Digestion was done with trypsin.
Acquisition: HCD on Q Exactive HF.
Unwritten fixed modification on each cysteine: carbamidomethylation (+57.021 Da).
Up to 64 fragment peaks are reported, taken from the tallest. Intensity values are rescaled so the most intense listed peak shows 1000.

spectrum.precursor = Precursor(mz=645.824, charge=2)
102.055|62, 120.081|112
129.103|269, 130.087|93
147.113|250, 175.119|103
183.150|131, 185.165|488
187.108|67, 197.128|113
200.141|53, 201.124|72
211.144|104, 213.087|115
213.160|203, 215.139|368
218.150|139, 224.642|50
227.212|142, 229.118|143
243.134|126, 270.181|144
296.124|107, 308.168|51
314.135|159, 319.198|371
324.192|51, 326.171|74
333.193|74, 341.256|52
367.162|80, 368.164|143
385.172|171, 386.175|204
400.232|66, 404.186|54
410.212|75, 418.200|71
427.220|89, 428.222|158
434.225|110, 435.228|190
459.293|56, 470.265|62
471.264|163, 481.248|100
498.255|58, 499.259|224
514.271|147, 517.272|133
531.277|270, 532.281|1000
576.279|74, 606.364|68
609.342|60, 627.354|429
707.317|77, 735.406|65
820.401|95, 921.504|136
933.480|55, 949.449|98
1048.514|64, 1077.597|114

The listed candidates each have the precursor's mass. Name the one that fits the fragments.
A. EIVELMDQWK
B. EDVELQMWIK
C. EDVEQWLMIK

Which one? A, EIVELMDQWK. b and y ions with a match: 8 for A, 1 for B and 1 for C.

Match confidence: 99%
Marked peaks: 215.139: a2 | 129.103: y1-H2O | 147.113: y1 | 243.134: b2 | 949.449: y7 | 820.401: y6 | 130.087: y1-NH3 | 707.317: y5 | 333.193: y2 | 576.279: y4 | 1048.514: y8 | 102.055: a1 | 324.192: b3-H2O
Likely interfering peptide: LVGVSVEFLQAK, charge 2, m/z 645.38; its peaks: 213.160: b2 | 218.150: y2 | 270.181: b3 | 459.293: y4 | 606.364: y5 | 735.406: y6 | 921.504: y8 | 1077.597: y10